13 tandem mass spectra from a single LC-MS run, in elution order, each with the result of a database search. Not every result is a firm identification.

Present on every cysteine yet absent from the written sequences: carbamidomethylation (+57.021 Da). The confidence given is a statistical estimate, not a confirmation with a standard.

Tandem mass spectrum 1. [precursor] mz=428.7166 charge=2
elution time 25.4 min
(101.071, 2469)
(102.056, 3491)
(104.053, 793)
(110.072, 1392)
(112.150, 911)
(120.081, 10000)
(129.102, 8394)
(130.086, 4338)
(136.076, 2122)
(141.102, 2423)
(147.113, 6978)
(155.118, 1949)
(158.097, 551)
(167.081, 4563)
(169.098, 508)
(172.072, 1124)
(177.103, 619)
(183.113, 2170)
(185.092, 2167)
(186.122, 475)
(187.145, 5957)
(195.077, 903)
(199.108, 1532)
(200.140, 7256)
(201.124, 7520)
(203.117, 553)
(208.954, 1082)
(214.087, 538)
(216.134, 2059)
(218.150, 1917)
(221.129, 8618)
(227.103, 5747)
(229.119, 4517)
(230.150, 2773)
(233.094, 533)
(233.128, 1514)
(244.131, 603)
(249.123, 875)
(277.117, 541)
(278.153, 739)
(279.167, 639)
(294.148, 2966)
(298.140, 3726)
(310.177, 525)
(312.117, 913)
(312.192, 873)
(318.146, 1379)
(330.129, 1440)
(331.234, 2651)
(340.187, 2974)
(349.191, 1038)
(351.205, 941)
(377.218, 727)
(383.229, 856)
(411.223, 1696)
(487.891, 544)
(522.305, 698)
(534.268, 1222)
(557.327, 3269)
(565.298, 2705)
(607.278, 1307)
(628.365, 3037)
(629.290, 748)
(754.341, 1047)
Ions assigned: none made
Leading candidate: no peptide assigned
Neutral mass: 855.419 Da

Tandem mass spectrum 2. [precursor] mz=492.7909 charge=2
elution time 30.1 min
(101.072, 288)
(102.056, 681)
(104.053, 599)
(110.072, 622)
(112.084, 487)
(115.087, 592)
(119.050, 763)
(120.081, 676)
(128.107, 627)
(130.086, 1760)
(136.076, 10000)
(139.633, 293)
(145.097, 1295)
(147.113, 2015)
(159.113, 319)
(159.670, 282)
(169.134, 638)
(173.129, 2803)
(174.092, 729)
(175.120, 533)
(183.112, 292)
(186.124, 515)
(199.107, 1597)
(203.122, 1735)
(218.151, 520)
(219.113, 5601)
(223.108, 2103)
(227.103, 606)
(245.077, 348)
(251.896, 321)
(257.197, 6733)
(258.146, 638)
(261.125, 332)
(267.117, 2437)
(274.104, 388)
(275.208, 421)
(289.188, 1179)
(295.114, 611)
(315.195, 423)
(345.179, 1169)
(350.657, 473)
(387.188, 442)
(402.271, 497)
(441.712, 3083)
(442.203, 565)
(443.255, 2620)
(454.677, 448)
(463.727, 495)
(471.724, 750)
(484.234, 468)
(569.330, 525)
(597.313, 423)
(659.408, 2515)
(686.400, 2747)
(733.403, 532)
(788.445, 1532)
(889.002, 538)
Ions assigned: {"102.056": "Imm-E", "130.086": "y1-NH3", "147.113": "y1", "169.134": "a2", "218.151": "y2", "289.188": "y3", "402.271": "y4", "443.255": "y9^2", "659.408": "y7", "788.445": "y8"}
Leading candidate: VPEGSIIAAK
Conf.: 98%
Chemical formula: C44H77N11O14
Error: +2.1 ppm
Intensity explained: 19%
Neutral mass: 983.567 Da

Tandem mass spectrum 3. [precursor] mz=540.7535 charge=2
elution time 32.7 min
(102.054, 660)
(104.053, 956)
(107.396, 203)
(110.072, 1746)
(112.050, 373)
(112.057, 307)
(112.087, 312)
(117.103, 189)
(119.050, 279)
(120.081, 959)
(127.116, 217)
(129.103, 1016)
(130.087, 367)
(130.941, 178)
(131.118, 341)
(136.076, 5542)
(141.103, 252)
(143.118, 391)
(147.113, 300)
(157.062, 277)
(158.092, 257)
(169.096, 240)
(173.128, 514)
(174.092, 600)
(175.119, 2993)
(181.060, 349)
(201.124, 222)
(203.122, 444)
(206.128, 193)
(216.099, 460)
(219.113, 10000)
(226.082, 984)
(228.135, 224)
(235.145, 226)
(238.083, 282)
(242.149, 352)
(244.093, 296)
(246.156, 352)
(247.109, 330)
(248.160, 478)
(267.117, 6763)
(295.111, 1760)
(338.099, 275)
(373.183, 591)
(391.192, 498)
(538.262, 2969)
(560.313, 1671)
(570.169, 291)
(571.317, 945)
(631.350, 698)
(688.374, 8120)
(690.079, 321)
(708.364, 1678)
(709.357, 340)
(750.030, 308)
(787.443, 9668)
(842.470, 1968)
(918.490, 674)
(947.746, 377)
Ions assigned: {"102.054": "a1", "112.087": "Imm-R-NH3", "120.081": "Imm-F", "158.092": "y1-NH3", "175.119": "y1", "216.099": "a2", "226.082": "b2-H2O", "244.093": "b2", "373.183": "y3-H2O", "391.192": "y3", "538.262": "y4", "708.364": "y6"}
Leading candidate: ENEGIFTDR
Conf.: 75%
Could also be: another sequence or form, 25%
Neutral mass: 1079.492 Da

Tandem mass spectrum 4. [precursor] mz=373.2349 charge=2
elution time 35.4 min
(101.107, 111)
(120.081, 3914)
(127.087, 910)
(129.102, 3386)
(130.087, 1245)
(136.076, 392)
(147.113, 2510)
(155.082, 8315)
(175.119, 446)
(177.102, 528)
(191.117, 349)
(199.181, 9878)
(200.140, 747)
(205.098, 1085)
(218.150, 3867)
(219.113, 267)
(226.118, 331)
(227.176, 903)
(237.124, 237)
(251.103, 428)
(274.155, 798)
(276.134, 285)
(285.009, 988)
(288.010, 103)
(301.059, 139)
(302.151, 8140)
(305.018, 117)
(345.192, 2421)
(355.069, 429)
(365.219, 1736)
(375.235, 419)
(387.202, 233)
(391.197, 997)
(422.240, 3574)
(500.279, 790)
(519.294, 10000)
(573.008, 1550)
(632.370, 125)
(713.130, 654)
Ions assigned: {"101.107": "Imm-K", "120.081": "Imm-F", "127.087": "int PG-CO", "129.102": "y1-H2O", "130.087": "y1-NH3", "147.113": "y1", "155.082": "int PG", "177.102": "int GF-CO", "191.117": "int FA-CO", "199.181": "a2", "200.140": "y2-H2O", "205.098": "int GF", "218.150": "y2", "219.113": "int FA", "227.176": "b2", "276.134": "int GFA", "302.151": "int PGF", "365.219": "y3", "422.240": "y4", "519.294": "y5"}
Leading candidate: IIPGFAK
Conf.: 98%
Chemical formula: C37H60N8O8
Error: +2.5 ppm
Intensity explained: 84%
Neutral mass: 744.455 Da

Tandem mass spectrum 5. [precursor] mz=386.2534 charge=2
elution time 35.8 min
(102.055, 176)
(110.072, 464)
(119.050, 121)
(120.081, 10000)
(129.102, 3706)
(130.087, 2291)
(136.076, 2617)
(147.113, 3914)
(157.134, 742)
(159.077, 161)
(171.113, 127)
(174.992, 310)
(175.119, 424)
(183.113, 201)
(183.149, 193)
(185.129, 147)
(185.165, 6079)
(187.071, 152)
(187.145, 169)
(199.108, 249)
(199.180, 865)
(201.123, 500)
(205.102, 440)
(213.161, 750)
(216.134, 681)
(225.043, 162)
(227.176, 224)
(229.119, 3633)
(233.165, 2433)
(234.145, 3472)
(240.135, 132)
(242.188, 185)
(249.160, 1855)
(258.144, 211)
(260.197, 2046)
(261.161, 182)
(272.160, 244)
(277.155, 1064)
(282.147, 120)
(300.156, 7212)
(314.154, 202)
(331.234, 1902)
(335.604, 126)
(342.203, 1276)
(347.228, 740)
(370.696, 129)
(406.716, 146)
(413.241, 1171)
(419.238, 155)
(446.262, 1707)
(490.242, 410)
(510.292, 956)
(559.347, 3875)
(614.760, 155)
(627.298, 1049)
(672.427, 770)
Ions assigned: {"129.102": "y1-H2O", "130.087": "y1-NH3", "147.113": "y1", "185.165": "a2", "213.161": "b2", "242.188": "y2-H2O", "260.197": "y2", "300.156": "int IDA", "331.234": "y3", "342.203": "int IID", "413.241": "int IIDA", "446.262": "y4", "559.347": "y5", "672.427": "y6"}
Leading candidate: VIIDAIK
Conf.: 95%
Chemical formula: C36H66N8O10
Error: +2.7 ppm
Intensity explained: 50%
Neutral mass: 770.492 Da

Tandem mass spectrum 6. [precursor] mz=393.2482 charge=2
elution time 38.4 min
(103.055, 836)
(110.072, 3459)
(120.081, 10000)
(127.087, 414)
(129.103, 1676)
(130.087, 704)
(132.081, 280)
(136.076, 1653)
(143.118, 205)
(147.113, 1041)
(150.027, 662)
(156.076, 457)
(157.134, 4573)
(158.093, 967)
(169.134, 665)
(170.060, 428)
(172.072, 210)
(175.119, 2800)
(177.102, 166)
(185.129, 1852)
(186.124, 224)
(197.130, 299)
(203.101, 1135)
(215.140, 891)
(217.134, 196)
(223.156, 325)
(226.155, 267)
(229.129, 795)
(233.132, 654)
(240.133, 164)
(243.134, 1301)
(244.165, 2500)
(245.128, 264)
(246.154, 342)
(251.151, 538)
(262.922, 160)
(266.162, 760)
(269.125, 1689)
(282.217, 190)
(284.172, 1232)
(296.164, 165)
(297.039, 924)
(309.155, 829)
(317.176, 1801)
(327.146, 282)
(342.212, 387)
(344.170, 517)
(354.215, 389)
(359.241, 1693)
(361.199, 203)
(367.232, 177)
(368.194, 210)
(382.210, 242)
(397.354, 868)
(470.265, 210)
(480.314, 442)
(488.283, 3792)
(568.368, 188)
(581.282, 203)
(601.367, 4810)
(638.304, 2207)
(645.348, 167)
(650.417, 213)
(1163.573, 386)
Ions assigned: {"157.134": "a2", "158.093": "y1-NH3", "175.119": "y1", "185.129": "b2", "229.129": "y2-NH3", "246.154": "y2", "342.212": "y3-NH3", "359.241": "y3", "488.283": "y4", "601.367": "y5"}
Leading candidate: ALIELAR
Conf.: 90%
Chemical formula: C35H64N10O10
Error: +1.5 ppm
Intensity explained: 32%
Neutral mass: 784.482 Da

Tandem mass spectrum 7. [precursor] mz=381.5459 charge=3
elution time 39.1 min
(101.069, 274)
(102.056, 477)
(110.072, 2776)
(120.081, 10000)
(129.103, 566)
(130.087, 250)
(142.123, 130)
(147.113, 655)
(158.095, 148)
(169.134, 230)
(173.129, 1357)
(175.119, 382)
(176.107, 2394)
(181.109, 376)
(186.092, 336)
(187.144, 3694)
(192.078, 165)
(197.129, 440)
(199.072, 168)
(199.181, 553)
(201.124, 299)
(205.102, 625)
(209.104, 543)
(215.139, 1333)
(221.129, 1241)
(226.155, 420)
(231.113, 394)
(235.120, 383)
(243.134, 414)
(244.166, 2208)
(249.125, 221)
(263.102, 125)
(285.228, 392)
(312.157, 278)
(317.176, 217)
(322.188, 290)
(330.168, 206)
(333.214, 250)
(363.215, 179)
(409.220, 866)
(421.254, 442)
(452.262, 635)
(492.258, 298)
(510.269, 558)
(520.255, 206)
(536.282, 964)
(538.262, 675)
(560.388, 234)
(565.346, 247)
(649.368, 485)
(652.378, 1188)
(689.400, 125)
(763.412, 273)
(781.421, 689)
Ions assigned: none made
Leading candidate: unassigned
Neutral mass: 1141.616 Da

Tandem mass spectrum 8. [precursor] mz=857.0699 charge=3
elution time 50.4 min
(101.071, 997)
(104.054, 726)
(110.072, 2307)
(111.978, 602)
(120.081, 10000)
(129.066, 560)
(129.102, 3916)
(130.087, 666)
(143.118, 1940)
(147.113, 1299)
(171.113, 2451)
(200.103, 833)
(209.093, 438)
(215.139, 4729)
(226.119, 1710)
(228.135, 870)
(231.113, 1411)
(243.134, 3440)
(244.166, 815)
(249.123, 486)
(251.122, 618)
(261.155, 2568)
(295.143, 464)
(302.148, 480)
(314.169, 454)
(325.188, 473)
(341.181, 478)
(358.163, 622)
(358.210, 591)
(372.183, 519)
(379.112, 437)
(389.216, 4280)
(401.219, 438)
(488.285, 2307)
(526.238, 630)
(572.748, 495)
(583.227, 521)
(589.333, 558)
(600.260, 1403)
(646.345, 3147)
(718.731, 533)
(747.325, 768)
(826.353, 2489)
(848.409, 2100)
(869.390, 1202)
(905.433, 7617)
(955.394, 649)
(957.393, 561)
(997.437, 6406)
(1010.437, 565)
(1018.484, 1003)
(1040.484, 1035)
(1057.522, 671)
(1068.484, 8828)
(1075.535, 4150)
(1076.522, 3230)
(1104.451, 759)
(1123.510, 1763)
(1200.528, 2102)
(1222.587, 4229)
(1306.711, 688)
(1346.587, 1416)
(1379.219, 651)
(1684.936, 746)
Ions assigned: none made
Leading candidate: unknown
Neutral mass: 2568.188 Da
Part of the spectrum fits: LEDKDMHQAMFFGLGSDGTVGANK (3+, m/z 856.74): y1 147.113, b2 243.134, y2 261.155, b3 358.163, y4 389.216, y5 488.285, y6 589.333, y9 848.409, y10 905.433, b8 997.437, b9 1068.484, y12 1075.535, b11 1346.587

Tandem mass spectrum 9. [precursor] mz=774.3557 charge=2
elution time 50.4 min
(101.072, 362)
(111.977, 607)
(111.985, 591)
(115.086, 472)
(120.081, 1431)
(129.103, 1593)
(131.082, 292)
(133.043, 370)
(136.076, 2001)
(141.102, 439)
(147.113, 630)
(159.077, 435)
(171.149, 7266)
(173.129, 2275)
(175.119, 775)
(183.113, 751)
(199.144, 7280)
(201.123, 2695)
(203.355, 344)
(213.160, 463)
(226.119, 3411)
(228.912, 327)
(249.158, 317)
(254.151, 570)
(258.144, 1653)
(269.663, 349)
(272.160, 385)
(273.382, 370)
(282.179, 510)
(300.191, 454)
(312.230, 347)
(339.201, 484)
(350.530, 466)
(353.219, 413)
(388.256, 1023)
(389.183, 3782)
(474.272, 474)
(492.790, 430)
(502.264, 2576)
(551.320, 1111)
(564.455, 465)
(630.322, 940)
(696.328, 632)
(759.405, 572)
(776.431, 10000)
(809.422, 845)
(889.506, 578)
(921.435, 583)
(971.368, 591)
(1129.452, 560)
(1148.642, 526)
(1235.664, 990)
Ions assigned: {"120.081": "Imm-F", "133.043": "Imm-C(cam)", "173.129": "a2", "175.119": "y1", "183.113": "b2-H2O", "201.123": "b2", "254.151": "b3-H2O", "272.160": "b3", "696.328": "y6", "809.422": "y7"}
Leading candidate: SIAFCCISTGEFR
Conf.: 60%
Could also be: another sequence or form, 40%
Neutral mass: 1546.697 Da

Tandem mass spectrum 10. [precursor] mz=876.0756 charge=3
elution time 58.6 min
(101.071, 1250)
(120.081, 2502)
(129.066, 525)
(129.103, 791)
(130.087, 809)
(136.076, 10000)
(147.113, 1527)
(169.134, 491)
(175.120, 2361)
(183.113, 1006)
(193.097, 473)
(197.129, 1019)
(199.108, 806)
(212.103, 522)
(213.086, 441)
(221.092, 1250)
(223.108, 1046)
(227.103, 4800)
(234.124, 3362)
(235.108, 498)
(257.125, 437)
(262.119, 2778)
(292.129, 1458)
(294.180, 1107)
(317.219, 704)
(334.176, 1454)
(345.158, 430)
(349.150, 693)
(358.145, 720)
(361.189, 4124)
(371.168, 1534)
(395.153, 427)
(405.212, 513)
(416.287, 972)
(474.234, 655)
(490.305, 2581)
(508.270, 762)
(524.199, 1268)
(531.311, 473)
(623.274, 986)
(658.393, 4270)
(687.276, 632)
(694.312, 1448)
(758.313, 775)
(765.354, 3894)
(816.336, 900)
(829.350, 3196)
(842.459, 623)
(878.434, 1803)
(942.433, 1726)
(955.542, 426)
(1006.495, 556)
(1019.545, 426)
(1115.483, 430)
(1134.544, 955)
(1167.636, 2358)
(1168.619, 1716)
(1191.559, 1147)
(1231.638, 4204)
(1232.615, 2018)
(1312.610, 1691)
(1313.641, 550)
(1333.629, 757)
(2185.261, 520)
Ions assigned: none made
Leading candidate: unknown
Neutral mass: 2625.205 Da
Part of the spectrum fits: IGYANPDLM(+15.99)DLDVGIK (2+, m/z 875.44): y1 147.113, y3 317.219, b3 334.176, b4 405.212, y4 416.287, y5 531.311, y9 1019.545

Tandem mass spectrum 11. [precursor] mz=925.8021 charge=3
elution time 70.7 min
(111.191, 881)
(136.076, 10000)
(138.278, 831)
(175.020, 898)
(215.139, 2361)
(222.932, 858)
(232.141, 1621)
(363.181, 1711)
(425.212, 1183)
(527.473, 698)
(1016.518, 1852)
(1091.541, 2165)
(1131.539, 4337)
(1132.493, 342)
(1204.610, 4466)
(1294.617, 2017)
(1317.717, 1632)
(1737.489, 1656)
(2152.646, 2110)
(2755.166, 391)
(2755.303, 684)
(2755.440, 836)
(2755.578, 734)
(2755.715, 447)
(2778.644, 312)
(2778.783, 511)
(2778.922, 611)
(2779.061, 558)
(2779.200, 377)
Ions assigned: none made
Leading candidate: unknown
Neutral mass: 2774.384 Da

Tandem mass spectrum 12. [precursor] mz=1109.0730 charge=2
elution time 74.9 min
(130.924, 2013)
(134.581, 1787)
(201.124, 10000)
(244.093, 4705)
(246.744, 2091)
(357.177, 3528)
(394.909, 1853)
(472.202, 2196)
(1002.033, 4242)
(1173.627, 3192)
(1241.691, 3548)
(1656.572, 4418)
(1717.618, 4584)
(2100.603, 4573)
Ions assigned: none made
Leading candidate: no confident match
Neutral mass: 2216.131 Da

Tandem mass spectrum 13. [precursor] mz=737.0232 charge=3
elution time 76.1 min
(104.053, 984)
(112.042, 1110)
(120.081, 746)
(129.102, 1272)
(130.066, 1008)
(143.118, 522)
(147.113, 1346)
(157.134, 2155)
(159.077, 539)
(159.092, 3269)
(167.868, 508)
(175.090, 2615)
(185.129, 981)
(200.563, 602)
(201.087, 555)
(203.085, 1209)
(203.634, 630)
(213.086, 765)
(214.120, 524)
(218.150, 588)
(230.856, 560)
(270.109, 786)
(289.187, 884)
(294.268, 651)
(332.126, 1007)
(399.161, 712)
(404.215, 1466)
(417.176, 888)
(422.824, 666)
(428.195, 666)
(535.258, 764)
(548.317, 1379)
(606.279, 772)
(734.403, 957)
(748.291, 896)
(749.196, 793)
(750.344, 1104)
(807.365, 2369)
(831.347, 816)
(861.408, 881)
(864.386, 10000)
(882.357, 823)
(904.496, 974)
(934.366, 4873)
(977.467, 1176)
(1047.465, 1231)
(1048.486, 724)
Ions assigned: none made
Leading candidate: no reliable match
Neutral mass: 2208.048 Da
Part of the spectrum fits: MAEFGPDWIIALGGGSAMDAAK (3+, m/z 736.69): y1 147.113, b2 203.085, y2 218.150, y3 289.187, b3 332.126, y4 404.215, y5 535.258, y8 750.344, y9 807.365, y10 864.386, y11 977.467, b9 1047.465

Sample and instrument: Sample conditions: organism: Treponema pedis; material: cell pellet. Proteolysis was carried out with trypsin. Instrument of acquisition: Q Exactive.